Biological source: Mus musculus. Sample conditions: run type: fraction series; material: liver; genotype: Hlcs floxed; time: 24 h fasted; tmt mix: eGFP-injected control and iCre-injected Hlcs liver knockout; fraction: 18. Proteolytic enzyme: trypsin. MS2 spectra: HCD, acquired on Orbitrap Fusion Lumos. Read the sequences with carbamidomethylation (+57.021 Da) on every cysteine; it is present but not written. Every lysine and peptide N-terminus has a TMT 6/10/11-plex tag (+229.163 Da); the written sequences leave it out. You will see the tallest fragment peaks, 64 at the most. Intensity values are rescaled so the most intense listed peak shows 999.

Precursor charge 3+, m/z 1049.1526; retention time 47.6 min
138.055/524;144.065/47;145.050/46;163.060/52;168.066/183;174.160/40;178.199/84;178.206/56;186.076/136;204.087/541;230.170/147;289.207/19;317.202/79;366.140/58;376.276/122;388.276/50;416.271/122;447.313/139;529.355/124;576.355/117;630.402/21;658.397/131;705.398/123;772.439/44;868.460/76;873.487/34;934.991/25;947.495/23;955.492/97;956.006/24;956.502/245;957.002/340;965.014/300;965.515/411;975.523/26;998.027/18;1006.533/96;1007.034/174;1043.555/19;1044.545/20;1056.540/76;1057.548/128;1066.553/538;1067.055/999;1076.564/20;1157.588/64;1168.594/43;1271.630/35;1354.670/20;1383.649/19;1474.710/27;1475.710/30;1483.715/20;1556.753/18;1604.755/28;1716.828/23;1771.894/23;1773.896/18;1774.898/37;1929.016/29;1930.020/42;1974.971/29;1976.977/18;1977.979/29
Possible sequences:
- SVLEN[Glycan:HexNAc2Hex5]TTSYEEAK - very likely
Modifications: an N-glycan of composition HexNAc2Hex5 on N5; Calculated monoisotopic mass: 3144.4373 Da; Error: -0.4 ppm; Taxon: Mus musculus; Neutral mass: 3144.436 Da
Interpreted peaks: [(138.055, "oxonium HexNAc fragment"), (144.065, "oxonium HexNAc fragment"), (168.066, "oxonium HexNAc-2H2O"), (186.076, "oxonium HexNAc-H2O"), (204.087, "oxonium HexNAc"), (230.170, "cleaved tag"), (289.207, "a1"), (317.202, "b1"), (366.140, "oxonium HexHexNAc"), (376.276, "y1"), (388.276, "a2"), (416.271, "b2"), (447.313, "y2"), (529.355, "b3"), (576.355, "y3"), (630.402, "a4"), (658.397, "b4"), (705.398, "y4"), (772.439, "b5"), (868.460, "y5"), (873.487, "b6"), (955.492, "y6"), (965.014, "Y0^2+"), (965.515, "Y0^2+ isotope"), (1043.555, "b8-18"), (1044.545, "b8-17"), (1056.540, "y7"), (1066.553, "Y1^2+"), (1067.055, "Y1^2+ isotope"), (1157.588, "y8"), (1271.630, "y9"), (1383.649, "y10-17"), (1929.016, "Y0"), (1930.020, "Y0 isotope")]